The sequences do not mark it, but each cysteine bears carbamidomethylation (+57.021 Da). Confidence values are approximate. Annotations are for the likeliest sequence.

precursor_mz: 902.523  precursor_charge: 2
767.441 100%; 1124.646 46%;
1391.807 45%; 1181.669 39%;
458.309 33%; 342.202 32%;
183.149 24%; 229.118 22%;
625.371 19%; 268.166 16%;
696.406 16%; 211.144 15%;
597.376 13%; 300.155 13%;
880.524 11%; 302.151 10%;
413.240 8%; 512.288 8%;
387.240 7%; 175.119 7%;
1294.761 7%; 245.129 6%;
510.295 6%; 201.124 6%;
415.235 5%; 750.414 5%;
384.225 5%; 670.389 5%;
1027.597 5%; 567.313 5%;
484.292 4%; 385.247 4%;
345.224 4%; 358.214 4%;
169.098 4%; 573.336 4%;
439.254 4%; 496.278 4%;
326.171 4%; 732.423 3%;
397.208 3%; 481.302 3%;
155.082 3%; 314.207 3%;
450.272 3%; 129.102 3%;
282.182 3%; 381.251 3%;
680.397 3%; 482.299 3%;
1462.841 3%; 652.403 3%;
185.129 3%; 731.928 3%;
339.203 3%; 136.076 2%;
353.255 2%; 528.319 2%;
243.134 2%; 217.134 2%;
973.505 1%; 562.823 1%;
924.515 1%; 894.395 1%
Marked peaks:
155.08 internal GP
169.10 internal AP
175.12 y1
183.15 internal PL-28
185.13 internal LA
201.12 a2
211.14 internal PL
217.13 internal PF-28
229.12 b2
245.13 internal PF
268.17 internal PLG
282.18 internal LAP
300.16 internal DLA
302.15 internal GPF
314.21 a3
326.17 internal PDI
339.20 internal APLG
342.20 b3
345.22 y3
358.21 internal PFL
385.25 a4
397.21 internal DLAP
413.24 b4
415.24 internal LGPF
458.31 y4
482.30 a5
496.28 internal PDIGL
510.30 b5
512.29 internal PLGPF
562.82 y10^2+
573.34 y5
625.37 internal PLGPFL
652.40 a7
670.39 y6
680.40 b7
696.41 y13^2+
731.93 y14^2+
750.41 y7-17
767.44 y7
880.52 y8
924.52 b9
1027.60 y9
1124.65 y10
1181.67 y11
1294.76 y12
1391.81 y13
1462.84 y14
Match: IDLAPLGPFLPPDIGLR
Match confidence: confident
Mods: none | Calculated mass: 1803.0295 Da | Matched intensity: 90% | Bonds covered: 14 of 16 | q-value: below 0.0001 | Organism: Myxococcus xanthus | Neutral mass: 1803.031 Da

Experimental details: Derived from Myxococcus xanthus DK 1622. Sample conditions: strain: DK1622 derivative. Protease: trypsin. Mass spectrometer used: Q Exactive.